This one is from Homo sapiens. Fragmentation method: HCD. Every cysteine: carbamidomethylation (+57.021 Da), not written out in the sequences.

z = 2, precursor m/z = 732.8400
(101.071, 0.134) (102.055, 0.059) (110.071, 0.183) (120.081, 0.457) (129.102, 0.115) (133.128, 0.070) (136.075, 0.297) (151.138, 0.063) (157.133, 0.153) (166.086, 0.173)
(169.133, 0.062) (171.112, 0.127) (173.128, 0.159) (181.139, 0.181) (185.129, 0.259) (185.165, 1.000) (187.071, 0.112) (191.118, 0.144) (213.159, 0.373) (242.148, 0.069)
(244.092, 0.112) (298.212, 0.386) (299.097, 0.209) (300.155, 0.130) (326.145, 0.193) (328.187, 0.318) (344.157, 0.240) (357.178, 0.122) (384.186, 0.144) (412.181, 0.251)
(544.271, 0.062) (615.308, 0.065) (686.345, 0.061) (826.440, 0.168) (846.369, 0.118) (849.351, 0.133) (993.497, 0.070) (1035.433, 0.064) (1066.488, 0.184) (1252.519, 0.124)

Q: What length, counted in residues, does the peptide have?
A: It contains 14 residues.

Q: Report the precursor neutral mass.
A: First m/z − 1.00728, then × 2: 1463.665 Da.

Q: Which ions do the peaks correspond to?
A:
ion	m/z
y3 +HTS	344.157
y5 +SL	544.271
y6 +A	615.308
y7 +A	686.345
y8 +C	846.369
y12	1252.519
b2 +LV	213.159
b3 +D	328.187
y3-H2O	326.145
a2	185.165
int DA	187.071
int DAG	244.092
immonium H	110.071
immonium Y	136.075

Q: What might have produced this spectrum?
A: LVDAGYCAASLHTS
Confidence in the match: confident, 99%

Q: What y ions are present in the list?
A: y3, y5, y6, y7, y8 and y12.

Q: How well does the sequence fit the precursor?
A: -4.1 ppm, based on a calculated m/z of 732.8430.

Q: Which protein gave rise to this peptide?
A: Unhealthy ribosome biogenesis protein 2 homolog (URB2, Q14146), residues 285 to 298.